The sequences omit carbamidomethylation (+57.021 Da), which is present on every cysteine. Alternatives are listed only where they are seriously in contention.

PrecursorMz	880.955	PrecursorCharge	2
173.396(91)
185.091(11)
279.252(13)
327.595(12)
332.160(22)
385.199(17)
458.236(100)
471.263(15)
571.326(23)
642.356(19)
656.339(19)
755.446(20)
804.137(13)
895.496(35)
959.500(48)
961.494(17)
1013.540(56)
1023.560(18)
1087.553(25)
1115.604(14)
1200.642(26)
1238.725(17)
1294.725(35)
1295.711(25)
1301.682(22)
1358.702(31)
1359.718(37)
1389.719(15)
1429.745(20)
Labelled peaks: 458.24: y4, 571.33: y5 +L, 642.36: y6 +A, 755.45: y7 +I, 959.50: y9 +GM(ox), 1087.55: y10 +Q, 1200.64: y11 +L, 1301.68: y12 +T, 1358.70: y13 +G, 1429.75: y14 +A, 185.09: b2 +SP, 332.16: b3 +F, 895.50: y9-64, 1023.56: y10-64, 656.34: b7-18
Likeliest peptide: SPFAGTLQGM(ox)IALPGER (99%)
Modifications: oxidation on M10; Chemical formula: C77H125N21O24S; Calculated monoisotopic mass: 1759.8927 Da; Share of listed intensity explained: 54%; Backbone bonds with an ion: 11 of 16; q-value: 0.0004; Source protein: [acyl-carrier-protein] S-malonyltransferase (baeC, A0A0D8FSJ5); Residues: 365-381; Taxon: Ferrimicrobium acidiphilum; Measured neutral mass: 1759.895 Da; Residues the ladder does not order: S1-P2, G9-M10, P14-R17

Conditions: Sample species: Ferrimicrobium acidiphilum DSM 19497. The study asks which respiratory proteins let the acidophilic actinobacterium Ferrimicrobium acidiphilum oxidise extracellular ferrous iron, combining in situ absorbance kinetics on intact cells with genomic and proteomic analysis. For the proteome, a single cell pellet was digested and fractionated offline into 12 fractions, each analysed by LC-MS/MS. Peptides were generated by digestion with trypsin. Instrument used: Orbitrap Fusion. Fragmentation used: HCD.